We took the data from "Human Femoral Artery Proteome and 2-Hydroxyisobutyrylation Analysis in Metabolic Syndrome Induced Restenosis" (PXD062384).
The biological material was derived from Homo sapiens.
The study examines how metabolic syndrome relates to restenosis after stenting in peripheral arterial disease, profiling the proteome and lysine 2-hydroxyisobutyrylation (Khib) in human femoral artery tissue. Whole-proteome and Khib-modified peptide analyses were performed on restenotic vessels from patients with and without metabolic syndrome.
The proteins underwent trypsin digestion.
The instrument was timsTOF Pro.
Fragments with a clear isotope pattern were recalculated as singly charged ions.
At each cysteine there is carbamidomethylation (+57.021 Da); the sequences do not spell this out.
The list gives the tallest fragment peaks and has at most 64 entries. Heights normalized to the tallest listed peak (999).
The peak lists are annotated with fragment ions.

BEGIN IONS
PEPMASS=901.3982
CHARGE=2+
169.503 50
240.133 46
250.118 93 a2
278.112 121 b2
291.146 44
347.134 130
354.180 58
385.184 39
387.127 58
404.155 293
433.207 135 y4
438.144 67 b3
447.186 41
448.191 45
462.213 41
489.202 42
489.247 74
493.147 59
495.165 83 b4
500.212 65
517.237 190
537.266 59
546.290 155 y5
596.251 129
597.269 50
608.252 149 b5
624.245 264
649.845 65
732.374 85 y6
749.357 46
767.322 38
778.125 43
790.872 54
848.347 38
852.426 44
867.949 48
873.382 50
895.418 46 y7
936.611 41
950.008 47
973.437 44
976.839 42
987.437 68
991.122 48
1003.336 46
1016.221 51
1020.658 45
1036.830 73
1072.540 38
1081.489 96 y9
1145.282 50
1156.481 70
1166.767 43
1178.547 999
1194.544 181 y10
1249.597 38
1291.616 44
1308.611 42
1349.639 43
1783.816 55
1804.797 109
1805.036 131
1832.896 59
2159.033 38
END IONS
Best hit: NYCGLP[Oxidation]GEYWLGNDK [low]
Neutral mass: 1800.782 Da